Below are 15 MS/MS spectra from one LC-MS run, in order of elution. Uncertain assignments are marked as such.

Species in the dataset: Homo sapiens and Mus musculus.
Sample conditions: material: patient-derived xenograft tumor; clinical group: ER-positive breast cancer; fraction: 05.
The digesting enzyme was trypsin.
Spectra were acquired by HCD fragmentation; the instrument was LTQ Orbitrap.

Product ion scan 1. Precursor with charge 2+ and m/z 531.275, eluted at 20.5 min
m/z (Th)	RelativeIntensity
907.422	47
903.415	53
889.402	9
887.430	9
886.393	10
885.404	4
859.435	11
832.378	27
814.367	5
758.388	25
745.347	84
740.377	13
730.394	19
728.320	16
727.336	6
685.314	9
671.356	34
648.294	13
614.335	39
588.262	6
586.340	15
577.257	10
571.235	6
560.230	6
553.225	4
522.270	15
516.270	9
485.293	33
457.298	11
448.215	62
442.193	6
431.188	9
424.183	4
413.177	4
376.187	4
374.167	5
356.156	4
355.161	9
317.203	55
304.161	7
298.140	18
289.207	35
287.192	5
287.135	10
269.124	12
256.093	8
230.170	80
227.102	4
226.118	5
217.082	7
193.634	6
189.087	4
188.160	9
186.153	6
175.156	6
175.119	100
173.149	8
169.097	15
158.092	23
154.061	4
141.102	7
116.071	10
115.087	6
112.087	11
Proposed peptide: (+229.16)-SPAEGSER
How sure: 99%
Competing matches: nothing close
Formula: C40[13C]4H73N12[15N]O17 | Taxon: Homo sapiens | Stretches of unproven order: none
Ion assignments: 112.09 imm. R-17 | 141.10 internal PA-28 | 158.09 y1-17 | 169.10 internal PA | 175.12 y1 | 189.09 internal SE-28 | 217.08 internal SE | 230.17 intact tag | 287.14 y2-17 | 289.21 a1 | 298.14 internal PAE | 304.16 y2 | 317.20 b1 | 355.16 internal PAEG | 374.17 y3-17 | 431.19 y4-17 | 442.19 internal PAEGS | 448.22 y4 | 457.30 a3 | 485.29 b3 | 522.27 precursor-18(2+) | 560.23 y5-17 | 571.24 internal PAEGSE | 577.26 y5 | 586.34 a4 | 614.34 b4 | 648.29 y6 | 671.36 b5 | 727.34 y7-18 | 728.32 y7-17 | 730.39 a6 | 740.38 b6-18 | 745.35 y7 | 758.39 b6 | 859.44 a7 | 887.43 b7

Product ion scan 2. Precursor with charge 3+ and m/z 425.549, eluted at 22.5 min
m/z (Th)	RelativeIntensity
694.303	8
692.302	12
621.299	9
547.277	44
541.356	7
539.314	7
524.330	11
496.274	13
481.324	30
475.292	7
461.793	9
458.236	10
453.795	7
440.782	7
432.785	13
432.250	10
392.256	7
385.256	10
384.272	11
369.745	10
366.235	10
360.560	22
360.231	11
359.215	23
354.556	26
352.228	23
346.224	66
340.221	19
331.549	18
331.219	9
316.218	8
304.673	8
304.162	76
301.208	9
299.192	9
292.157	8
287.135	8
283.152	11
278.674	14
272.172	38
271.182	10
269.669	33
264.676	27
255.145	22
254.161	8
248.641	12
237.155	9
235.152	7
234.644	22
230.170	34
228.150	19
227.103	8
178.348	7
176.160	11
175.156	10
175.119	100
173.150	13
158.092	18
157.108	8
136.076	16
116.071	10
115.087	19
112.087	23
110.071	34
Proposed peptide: (+229.16)-EHSAYGEPR
How sure: 99%
Competing matches: nothing close
Formula: C52[13C]4H84N15[15N]O18 | Taxon: Homo sapiens | Stretches of unproven order: G6-E7
Ion assignments: 110.07 imm. H | 112.09 imm. R-17 | 136.08 imm. Y | 157.11 y1-18 | 158.09 y1-17 | 175.12 y1 | 230.17 intact tag | 248.64 b2(2+) | 254.16 y2-18 | 255.15 y2-17 | 272.17 y2 | 283.15 b3-18(2+) | 292.16 b3(2+) | 331.22 a1 | 359.22 b1 | 458.24 y4 | 496.27 b2 | 621.30 y5

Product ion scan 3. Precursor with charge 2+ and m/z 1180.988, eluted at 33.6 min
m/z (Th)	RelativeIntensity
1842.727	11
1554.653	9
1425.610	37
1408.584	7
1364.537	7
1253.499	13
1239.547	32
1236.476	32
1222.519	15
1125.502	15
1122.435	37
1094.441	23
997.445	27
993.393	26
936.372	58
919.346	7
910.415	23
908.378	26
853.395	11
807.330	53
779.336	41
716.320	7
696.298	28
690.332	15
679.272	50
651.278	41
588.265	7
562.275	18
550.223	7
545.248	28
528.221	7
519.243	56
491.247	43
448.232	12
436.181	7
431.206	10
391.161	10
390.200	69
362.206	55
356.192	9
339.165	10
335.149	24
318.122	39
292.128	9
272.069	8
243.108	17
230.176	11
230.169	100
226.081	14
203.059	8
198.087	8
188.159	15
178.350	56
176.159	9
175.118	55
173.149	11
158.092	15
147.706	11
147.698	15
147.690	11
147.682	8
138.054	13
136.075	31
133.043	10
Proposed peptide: (+229.16)-C(+57.02)EC(+57.02)QEGENQSGYQNLC(+57.02)R
How sure: 99%
Competing matches: nothing close
Formula: C89[13C]4H146N29[15N]O36S3 | Taxon: Mus musculus | Stretches of unproven order: none
Ion assignments: 133.04 imm. C(cam) | 136.08 imm. Y | 158.09 y1-17 | 175.12 y1 | 230.17 intact tag | 243.11 internal NQ | 292.13 internal YQ | 318.12 y2-17 | 335.15 y2 | 356.19 internal QNL | 362.21 a1 | 390.20 b1 | 431.21 y3-17 | 436.18 internal QSGY | 448.23 y3 | 491.25 a2 | 519.24 b2 | 545.25 y4-17 | 562.28 y4 | 651.28 a3 | 679.27 b3 | 690.33 y5 | 779.34 a4 | 807.33 b4 | 853.40 y6 | 908.38 a5 | 910.42 y7 | 919.35 b5-17 | 936.37 b5 | 993.39 b6 | 997.45 y8 | 1094.44 a7 | 1122.44 b7 | 1125.50 y9 | 1222.52 y10-17 | 1236.48 b8 | 1239.55 y10 | 1364.54 b9 | 1408.58 y12-17 | 1425.61 y12 | 1554.65 y13 | 1842.73 y15

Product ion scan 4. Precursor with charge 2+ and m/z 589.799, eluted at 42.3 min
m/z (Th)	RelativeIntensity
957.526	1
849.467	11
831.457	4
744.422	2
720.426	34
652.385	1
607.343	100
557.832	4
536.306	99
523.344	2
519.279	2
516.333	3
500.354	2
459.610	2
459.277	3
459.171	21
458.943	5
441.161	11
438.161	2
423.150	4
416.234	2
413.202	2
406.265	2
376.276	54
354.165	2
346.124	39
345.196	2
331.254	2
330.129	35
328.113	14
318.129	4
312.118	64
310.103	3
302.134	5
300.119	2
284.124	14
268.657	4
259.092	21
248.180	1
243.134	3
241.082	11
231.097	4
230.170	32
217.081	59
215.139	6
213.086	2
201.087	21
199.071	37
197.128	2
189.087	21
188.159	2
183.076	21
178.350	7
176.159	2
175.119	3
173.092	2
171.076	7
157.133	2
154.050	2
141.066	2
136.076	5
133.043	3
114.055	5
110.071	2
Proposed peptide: (+42.01)-ASEELAC(+57.02)K(+229.16)
How sure: 99%
Competing matches: nothing close
Formula: C46[13C]4H84N11[15N]O18S | Taxon: Homo sapiens | Stretches of unproven order: none
Ion assignments: 114.06 b1 | 133.04 imm. C(cam) | 173.09 a2 | 183.08 b2-18 | 189.09 internal SE-28 | 199.07 internal SE-18 | 201.09 b2 | 215.14 internal EL-28 | 217.08 internal SE | 230.17 intact tag | 231.10 internal EE-28 | 241.08 internal EE-18 | 243.13 internal EL | 259.09 internal EE | 302.13 a3 | 312.12 b3-18 | 328.11 internal SEE-18 | 330.13 b3 | 346.12 internal SEE | 376.28 y1 | 416.23 y5-18(2+) | 441.16 b4-18 | 459.17 b4 | 519.28 y2-17 | 536.31 y2 | 607.34 y3 | 720.43 y4 | 831.46 y5-18 | 849.47 y5

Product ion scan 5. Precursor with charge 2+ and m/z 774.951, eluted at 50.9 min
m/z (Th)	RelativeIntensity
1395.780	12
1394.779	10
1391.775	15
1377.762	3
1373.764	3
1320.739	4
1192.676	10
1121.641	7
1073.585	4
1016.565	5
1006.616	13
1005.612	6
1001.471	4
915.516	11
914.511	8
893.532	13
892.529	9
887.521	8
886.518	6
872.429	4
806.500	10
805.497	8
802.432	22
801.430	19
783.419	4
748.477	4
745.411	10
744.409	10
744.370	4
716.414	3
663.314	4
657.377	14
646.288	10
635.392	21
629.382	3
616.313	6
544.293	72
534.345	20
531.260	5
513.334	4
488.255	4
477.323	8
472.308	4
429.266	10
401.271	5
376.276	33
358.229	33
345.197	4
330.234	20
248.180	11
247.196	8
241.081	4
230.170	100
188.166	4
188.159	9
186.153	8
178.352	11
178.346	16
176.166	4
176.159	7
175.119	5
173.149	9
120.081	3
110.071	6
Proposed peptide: (+229.16)-QADLSGITGTK(+229.16)
How sure: 99%
Competing matches: nothing close
Formula: C61[13C]8H119N15[15N]2O22 | Stretches of unproven order: none
Ion assignments: 230.17 intact tag | 330.23 a1 | 358.23 b1 | 376.28 y1 | 401.27 a2 | 429.27 b2 | 477.32 y2 | 534.35 y3 | 544.29 b3 | 629.38 a4 | 635.39 y4 | 657.38 b4 | 716.41 a5 | 744.41 b5 | 748.48 y5 | 783.42 b6-18 | 801.43 b6 | 805.50 y6 | 886.52 a7 | 892.53 y7 | 914.51 b7 | 1005.61 y8

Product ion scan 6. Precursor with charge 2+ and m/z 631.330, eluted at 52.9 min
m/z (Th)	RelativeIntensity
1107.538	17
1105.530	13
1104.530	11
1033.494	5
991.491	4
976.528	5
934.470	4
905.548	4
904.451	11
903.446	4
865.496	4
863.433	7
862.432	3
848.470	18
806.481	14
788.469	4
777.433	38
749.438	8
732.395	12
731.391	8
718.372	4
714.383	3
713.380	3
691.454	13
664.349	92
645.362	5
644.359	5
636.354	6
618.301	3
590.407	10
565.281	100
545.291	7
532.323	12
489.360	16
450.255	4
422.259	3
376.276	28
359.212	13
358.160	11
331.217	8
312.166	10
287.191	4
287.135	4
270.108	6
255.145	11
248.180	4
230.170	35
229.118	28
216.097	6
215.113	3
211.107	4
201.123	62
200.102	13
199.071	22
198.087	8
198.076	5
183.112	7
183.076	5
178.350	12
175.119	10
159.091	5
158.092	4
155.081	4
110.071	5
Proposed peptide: (+229.16)-EWVSMAGPR
How sure: 90%
Competing matches: nothing close
Formula: C53[13C]4H89N14[15N]O15S | Stretches of unproven order: A6-P8
Ion assignments: 158.09 y1-17 | 159.09 imm. W | 175.12 y1 | 230.17 intact tag | 255.15 y2-17 | 312.17 y3-17 | 331.22 a1 | 359.21 b1 | 545.29 b2 | 618.30 y6 | 644.36 b3 | 713.38 b4-18 | 731.39 b4 | 862.43 b5 | 903.45 y8

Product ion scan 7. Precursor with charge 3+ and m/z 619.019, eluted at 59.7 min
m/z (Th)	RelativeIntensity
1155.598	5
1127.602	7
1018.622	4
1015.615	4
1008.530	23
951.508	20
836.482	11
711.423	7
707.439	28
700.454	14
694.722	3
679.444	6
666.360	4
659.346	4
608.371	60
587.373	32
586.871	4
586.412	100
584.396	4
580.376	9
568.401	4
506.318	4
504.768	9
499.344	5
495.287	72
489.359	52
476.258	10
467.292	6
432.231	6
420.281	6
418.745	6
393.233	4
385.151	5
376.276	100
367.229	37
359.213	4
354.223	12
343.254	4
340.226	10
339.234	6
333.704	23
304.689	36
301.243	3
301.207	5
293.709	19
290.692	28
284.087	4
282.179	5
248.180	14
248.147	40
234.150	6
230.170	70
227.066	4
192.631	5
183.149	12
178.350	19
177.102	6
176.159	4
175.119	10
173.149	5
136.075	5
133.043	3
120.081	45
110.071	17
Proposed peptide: (+229.16)-HQLVEDGFNPLK(+229.16)
How sure: 99%
Competing matches: nothing close
Formula: C79[13C]8H137N19[15N]2O23 | Taxon: Homo sapiens | Stretches of unproven order: none
Ion assignments: 110.07 imm. H | 120.08 imm. F | 230.17 intact tag | 248.15 b2(2+) | 293.71 y3(2+) | 304.69 b3(2+) | 339.23 a1 | 354.22 b4(2+) | 367.23 b1 | 376.28 y1 | 418.75 b5(2+) | 467.29 a2 | 476.26 b6(2+) | 489.36 y2 | 495.29 b2 | 504.77 b7(2+) | 568.40 y3-18 | 580.38 a3 | 586.41 y3 | 608.37 b3 | 679.44 a4 | 700.45 y4 | 707.44 b4 | 836.48 b5 | 951.51 b6 | 1008.53 b7 | 1127.60 a8 | 1155.60 b8

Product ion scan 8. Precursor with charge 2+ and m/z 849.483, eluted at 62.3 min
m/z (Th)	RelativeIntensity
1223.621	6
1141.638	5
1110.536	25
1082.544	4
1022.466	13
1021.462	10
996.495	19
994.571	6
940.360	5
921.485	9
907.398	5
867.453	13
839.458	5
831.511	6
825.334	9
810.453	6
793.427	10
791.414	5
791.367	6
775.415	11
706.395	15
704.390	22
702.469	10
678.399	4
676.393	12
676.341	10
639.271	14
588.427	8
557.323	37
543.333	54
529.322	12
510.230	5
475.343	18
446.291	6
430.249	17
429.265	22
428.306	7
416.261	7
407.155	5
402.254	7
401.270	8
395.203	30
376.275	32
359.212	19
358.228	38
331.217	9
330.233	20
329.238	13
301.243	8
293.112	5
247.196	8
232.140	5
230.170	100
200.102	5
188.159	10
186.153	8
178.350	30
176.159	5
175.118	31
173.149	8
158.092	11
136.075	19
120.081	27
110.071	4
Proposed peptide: (+229.16)-QAQFYENIVK(+229.16)
How sure: 99%
Competing matches: nothing close
Formula: C73[13C]8H126N16[15N]2O21 | Stretches of unproven order: none
Ion assignments: 120.08 imm. F | 136.08 imm. Y | 230.17 intact tag | 330.23 a1 | 358.23 b1 | 376.28 y1 | 401.27 a2 | 407.16 internal YEN | 416.26 y5(2+) | 429.27 b2 | 475.34 y2 | 510.23 internal AQFY | 529.32 a3 | 557.32 b3 | 588.43 y3 | 676.39 a4 | 702.47 y4 | 704.39 b4 | 831.51 y5 | 839.46 a5 | 867.45 b5 | 994.57 y6 | 996.50 b6 | 1082.54 a7 | 1110.54 b7 | 1141.64 y7 | 1223.62 b8
Probably co-isolated: (+229.16)-EAVFDDDMEQLR (2+), giving 175.12 y1 | 430.25 b2 | 676.34 y5 | 791.37 y6 | 791.41 b5 | 1021.46 b7

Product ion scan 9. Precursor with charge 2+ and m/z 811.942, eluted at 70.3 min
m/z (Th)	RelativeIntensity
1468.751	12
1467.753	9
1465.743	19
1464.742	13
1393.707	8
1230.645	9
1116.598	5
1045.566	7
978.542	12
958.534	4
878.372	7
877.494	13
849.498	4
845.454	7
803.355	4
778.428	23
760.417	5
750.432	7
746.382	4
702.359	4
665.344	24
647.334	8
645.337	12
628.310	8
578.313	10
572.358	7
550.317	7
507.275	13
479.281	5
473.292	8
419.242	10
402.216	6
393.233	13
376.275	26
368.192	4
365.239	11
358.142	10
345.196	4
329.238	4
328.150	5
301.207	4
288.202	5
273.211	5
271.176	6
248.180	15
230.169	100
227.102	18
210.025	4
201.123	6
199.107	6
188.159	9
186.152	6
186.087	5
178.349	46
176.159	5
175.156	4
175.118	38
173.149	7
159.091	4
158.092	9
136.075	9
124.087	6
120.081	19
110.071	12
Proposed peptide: (+229.16)-YNASLVTPEMLR
How sure: 99%
Competing matches: nothing close
Formula: C69[13C]4H120N17[15N]O21S | Taxon: Mus musculus | Stretches of unproven order: P8-E9
Ion assignments: 136.08 imm. Y | 158.09 y1-17 | 175.12 y1 | 230.17 intact tag | 271.18 y2-17 | 288.20 y2 | 328.15 internal TPE | 358.14 internal PEM | 365.24 a1 | 393.23 b1 | 402.22 y3-17 | 419.24 y3 | 479.28 a2 | 507.28 b2 | 550.32 a3 | 578.31 b3 | 628.31 y5-17 | 645.34 y5 | 647.33 b4-18 | 665.34 b4 | 746.38 y6 | 750.43 a5 | 760.42 b5-18 | 778.43 b5 | 845.45 y7 | 849.50 a6 | 877.49 b6 | 958.53 y8 | 978.54 b7 | 1045.57 y9 | 1116.60 y10 | 1230.65 y11

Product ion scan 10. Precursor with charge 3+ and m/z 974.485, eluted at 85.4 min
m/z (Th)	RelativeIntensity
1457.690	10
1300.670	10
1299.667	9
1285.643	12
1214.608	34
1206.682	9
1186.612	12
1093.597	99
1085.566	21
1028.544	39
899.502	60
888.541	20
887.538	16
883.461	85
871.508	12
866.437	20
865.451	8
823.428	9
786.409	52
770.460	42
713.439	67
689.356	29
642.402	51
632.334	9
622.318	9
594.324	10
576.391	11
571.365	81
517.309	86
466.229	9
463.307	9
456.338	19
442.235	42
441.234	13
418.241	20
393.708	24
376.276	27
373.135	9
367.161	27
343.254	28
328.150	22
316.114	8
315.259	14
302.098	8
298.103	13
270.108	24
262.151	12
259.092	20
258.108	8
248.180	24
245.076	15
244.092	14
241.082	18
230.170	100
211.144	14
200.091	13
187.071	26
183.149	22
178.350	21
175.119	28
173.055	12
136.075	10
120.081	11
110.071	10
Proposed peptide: (+229.16)-LLDAAGEEGEAGDEELPLPPGDVGVSR
How sure: 99%
Competing matches: nothing close
Formula: C122[13C]4H202N31[15N]O47 | Taxon: Homo sapiens | Stretches of unproven order: G12-D13, P17-L18, G24-V25
Ion assignments: 173.06 internal GD | 175.12 y1 | 183.15 internal LP-28 | 187.07 internal DA | 211.14 internal LP | 230.17 intact tag | 241.08 internal EE-18 | 244.09 internal AGD | 245.08 internal DE | 258.11 internal DAA | 259.09 internal EE | 262.15 y2 | 270.11 internal PGD | 298.10 internal GEE-18 | 302.10 internal GDE | 315.26 a1 | 316.11 internal GEE | 343.25 b1 | 367.16 internal PPGD | 373.14 internal GEEG | 393.71 y8(2+) | 418.24 y4 | 442.24 y9(2+) | 456.34 b2 | 466.23 internal PPGDV | 517.31 y5 | 571.37 b3 | 632.33 y6 | 642.40 b4 | 689.36 y7 | 713.44 b5 | 770.46 b6 | 786.41 y8 | 865.45 y9-18 | 866.44 y9-17 | 871.51 a7 | 883.46 y9 | 899.50 b7 | 1028.54 b8 | 1085.57 b9 | 1093.60 y11 | 1186.61 a10 | 1206.68 y12 | 1214.61 b10 | 1285.64 b11 | 1457.69 b13

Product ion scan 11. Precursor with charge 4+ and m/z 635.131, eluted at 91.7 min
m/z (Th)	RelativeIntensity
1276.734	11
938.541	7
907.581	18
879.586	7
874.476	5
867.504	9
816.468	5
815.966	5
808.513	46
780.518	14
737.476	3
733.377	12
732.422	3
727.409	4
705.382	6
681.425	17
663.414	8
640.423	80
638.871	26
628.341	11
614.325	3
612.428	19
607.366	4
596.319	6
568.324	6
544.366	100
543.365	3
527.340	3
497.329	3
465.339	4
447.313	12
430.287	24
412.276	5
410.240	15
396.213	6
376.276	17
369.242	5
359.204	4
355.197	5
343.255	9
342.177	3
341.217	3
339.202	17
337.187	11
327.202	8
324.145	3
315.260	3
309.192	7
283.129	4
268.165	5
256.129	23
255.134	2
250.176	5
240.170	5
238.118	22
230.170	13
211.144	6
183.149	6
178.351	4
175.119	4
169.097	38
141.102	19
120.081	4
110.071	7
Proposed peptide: (+229.16)-LSPIPAVPASVPLQAWHPAK(+229.16)
How sure: 99%
Competing matches: nothing close
Formula: C115[13C]8H195N27[15N]2O28 | Taxon: Homo sapiens | Stretches of unproven order: P8-V11, P12-Q14
Ion assignments: 110.07 imm. H | 141.10 internal PA-28 | 169.10 internal PA | 183.15 internal PI-28 | 211.14 internal PI | 230.17 intact tag | 238.12 internal PAS-18 | 256.13 internal PAS | 268.17 internal PAV | 315.26 a1 | 324.15 internal WH | 339.20 internal PLQ | 341.22 y4(2+) | 343.26 b1 | 355.20 internal VPAS | 376.28 y1 | 410.24 internal PLQA | 412.28 b2-18 | 430.29 b2 | 447.31 y2 | 527.34 b3 | 544.37 y3 | 596.32 internal PLQAW | 612.43 a4 | 638.87 y9(2+) | 640.42 b4 | 663.41 y4-18 | 681.43 y4 | 732.42 y19(3+) | 733.38 internal PLQAWH | 737.48 b5 | 780.52 a6 | 808.51 b6 | 815.97 y13(2+) | 816.47 y13(2+)+i | 867.50 y5 | 879.59 a7 | 907.58 b7 | 938.54 y6 | 1276.73 y9

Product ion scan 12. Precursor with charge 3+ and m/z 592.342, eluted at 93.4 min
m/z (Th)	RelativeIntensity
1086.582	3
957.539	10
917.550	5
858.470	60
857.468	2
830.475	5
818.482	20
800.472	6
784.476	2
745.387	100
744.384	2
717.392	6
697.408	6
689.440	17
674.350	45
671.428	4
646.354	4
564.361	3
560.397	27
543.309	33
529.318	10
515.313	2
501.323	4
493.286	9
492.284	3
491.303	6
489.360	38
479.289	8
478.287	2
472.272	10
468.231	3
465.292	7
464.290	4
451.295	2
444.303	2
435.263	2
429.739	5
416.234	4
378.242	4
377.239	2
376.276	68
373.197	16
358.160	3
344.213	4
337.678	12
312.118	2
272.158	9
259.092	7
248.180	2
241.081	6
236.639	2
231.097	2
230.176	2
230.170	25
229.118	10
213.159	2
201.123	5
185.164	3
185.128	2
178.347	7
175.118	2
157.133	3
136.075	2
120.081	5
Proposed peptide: (+229.16)-NQAMALVEEALK(+229.16)
How sure: 99%
Competing matches: nothing close
Formula: C72[13C]8H137N17[15N]2O23S | Taxon: Mus musculus | Stretches of unproven order: none
Ion assignments: 157.13 internal AL-28 | 185.13 internal AL | 185.16 internal LV-28 | 201.12 internal VE-28 | 213.16 internal LV | 229.12 internal VE | 230.17 intact tag | 231.10 internal EE-28 | 241.08 internal EE-18 | 259.09 internal EE | 344.21 b1 | 358.16 internal VEE | 376.28 y1 | 472.27 b2 | 489.36 y2 | 515.31 a3 | 543.31 b3 | 560.40 y3 | 646.35 a4 | 671.43 y4-18 | 674.35 b4 | 689.44 y4 | 717.39 a5 | 745.39 b5 | 800.47 y5-18 | 818.48 y5 | 830.48 a6 | 858.47 b6 | 917.55 y6 | 957.54 b7 | 1086.58 b8

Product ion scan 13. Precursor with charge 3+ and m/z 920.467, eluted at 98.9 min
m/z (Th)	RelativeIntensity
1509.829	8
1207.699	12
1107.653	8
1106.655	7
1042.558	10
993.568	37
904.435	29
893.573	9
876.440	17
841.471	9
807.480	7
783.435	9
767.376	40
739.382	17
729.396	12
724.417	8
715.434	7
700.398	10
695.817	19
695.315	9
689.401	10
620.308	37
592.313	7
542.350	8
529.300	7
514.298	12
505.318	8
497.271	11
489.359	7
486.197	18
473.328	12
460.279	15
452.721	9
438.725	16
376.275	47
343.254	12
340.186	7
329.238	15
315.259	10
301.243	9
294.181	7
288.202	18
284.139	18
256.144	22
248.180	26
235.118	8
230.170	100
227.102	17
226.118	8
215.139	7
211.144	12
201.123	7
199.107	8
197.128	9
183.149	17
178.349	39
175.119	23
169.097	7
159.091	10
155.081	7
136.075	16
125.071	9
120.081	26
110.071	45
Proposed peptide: (+229.16)-VMC(+57.02)FHPWSDVTLPLM(+15.99)SVPEIR
How sure: 99%
Competing matches: nothing close
Formula: C122[13C]4H196N29[15N]O33S3 | Stretches of unproven order: P6-D9, V10-M15, S16-V17, P18-E19
Ion assignments: 110.07 imm. H | 120.08 imm. F | 159.09 imm. W | 175.12 y1 | 230.17 intact tag | 288.20 y2 | 301.24 a1 | 329.24 b1 | 340.19 internal PEI | 452.72 b5(2+) | 460.28 b2 | 486.20 internal PWSD | 497.27 y4-17 | 514.30 y4 | 592.31 a3 | 620.31 b3 | 695.32 b9(2+) | 700.40 y6 | 739.38 a4 | 767.38 b4 | 783.44 y7-64 | 876.44 a5 | 904.44 b5 | 993.57 y9-64 | 1106.66 y10-64 | 1107.65 y10-64+i | 1207.70 y11-64

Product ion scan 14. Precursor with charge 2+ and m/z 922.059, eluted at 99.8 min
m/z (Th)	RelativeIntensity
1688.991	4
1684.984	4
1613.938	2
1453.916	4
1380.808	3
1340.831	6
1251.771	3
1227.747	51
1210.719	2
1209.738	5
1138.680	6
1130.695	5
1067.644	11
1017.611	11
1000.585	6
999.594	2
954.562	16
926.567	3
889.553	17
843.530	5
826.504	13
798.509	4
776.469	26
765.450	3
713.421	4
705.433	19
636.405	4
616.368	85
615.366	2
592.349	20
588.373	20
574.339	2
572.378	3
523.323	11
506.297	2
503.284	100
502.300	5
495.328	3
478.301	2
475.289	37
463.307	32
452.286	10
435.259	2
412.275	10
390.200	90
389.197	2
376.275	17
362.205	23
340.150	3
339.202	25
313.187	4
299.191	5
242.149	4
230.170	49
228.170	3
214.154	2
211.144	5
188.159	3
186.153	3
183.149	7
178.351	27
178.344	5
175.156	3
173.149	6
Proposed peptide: (+229.16)-C(+57.02)LLPLQLALESK(+229.16)
How sure: 99%
Competing matches: nothing close
Formula: C78[13C]8H149N17[15N]2O22S | Stretches of unproven order: none
Ion assignments: 183.15 internal LP-28 | 211.14 internal LP | 214.15 internal LQ-28 | 230.17 intact tag | 242.15 internal LQ | 313.19 internal QLA | 339.20 internal PLQ | 362.21 a1 | 376.28 y1 | 390.20 b1 | 452.29 internal LPLQ | 463.31 y2 | 475.29 a2 | 503.28 b2 | 523.32 internal PLQLA | 574.34 y3-18 | 588.37 a3 | 592.35 y3 | 616.37 b3 | 636.41 internal PLQLAL | 705.43 y4 | 713.42 b4 | 776.47 y5 | 798.51 a5 | 826.50 b5 | 889.55 y6 | 926.57 a6 | 954.56 b6 | 999.59 y7-18 | 1000.59 y7-17 | 1017.61 y7 | 1067.64 b7 | 1130.70 y8 | 1138.68 b8 | 1209.74 y9-18 | 1210.72 y9-17 | 1227.75 y9 | 1251.77 b9 | 1340.83 y10 | 1380.81 b10 | 1453.92 y11

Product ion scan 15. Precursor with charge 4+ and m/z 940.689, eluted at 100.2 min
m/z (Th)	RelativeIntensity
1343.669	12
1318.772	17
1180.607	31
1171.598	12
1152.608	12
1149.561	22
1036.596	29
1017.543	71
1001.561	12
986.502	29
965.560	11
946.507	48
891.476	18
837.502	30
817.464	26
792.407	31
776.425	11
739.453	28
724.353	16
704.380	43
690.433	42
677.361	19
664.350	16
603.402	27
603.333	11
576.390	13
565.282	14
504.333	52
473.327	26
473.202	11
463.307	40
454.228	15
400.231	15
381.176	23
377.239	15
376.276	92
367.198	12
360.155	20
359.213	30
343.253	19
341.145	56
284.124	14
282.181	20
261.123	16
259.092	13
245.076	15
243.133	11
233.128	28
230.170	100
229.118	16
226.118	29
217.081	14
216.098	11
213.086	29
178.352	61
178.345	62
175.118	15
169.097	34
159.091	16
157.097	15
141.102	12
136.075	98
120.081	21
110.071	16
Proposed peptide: (+229.16)-DGYVQVEEYIADLYSEEPGEEEPAWVQTER
How sure: 60%
Competing matches: nothing close
Ion assignments: 136.08 imm. Y | 159.09 imm. W | 175.12 y1 | 230.17 intact tag | 565.28 b3 | 664.35 b4 | 792.41 b5 | 891.48 b6 | 986.50 y8 | 1149.56 b8